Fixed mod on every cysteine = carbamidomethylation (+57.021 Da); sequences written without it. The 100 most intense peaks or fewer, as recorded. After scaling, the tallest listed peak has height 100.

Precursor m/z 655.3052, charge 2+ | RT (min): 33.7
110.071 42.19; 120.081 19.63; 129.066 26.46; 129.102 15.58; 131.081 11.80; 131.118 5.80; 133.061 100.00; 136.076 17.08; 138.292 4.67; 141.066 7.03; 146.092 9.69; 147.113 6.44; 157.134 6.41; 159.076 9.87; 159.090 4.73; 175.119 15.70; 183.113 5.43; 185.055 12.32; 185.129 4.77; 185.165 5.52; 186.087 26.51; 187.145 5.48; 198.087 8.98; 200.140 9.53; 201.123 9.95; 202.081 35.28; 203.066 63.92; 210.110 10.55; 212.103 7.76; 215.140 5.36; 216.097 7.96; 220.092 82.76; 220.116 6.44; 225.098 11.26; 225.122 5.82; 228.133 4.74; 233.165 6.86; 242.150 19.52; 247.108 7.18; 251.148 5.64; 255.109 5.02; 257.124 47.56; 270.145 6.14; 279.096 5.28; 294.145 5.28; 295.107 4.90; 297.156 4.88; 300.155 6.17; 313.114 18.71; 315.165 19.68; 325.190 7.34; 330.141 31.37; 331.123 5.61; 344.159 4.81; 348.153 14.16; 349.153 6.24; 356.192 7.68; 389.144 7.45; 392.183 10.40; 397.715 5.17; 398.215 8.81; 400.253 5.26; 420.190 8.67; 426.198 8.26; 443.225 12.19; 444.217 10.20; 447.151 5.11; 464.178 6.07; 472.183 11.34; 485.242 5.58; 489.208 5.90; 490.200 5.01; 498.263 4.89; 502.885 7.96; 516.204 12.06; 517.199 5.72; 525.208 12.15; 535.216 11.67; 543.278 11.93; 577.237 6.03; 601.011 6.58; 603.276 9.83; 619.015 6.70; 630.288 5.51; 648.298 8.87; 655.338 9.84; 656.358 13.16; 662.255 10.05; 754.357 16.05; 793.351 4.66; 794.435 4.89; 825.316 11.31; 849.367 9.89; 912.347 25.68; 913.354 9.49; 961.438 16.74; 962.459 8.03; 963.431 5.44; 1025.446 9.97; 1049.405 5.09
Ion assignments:
| m/z | ion |
|---|---|
| 133.061 | y1 |
| 220.092 | y2 |
| 348.153 | y3 |
| 129.066 | b2 |
| 257.124 | b3 |
| 420.190 | b4 |
| 535.216 | b5 |
| 648.298 | b6 |
| 849.367 | b8 |
| 962.459 | b9 |
| 202.081 | y2-H2O |
| 203.066 | y2-NH3 |
| 330.141 | y3-H2O |
| 331.123 | y3-NH3 |
| 443.225 | y4-H2O |
| 444.217 | y4-NH3 |
| 517.199 | b5-H2O |
| 630.288 | b6-H2O |
| 183.113 | internal LS-H2O |
| 186.087 | internal GQ |
| 198.087 | internal QS-H2O |
| 200.140 | internal NL-CO |
| 201.123 | internal LS |
| 216.097 | internal QS |
| 228.133 | internal NL |
| 242.150 | internal LQ |
| 279.096 | internal YD |
| 297.156 | internal LSN-H2O |
| 315.165 | internal LSN |
| 349.153 | internal GQY |
| 356.192 | internal NLQ |
| 392.183 | internal YDL |
| 464.178 | internal GQYD |
| 136.076 | immonium Y |
Candidate sequences:
- AGQYDLSNLQSN (secure)
Mods: none; Error: +0.9 ppm; Precursor neutral mass: 1308.596 Da; Specificity: one end was not made by the enzyme; Order not fixed by the main ion series: A1-G2, S7-N8

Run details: Proteolysis: trypsin. Fragment spectra were generated by HCD and measured on Q Exactive.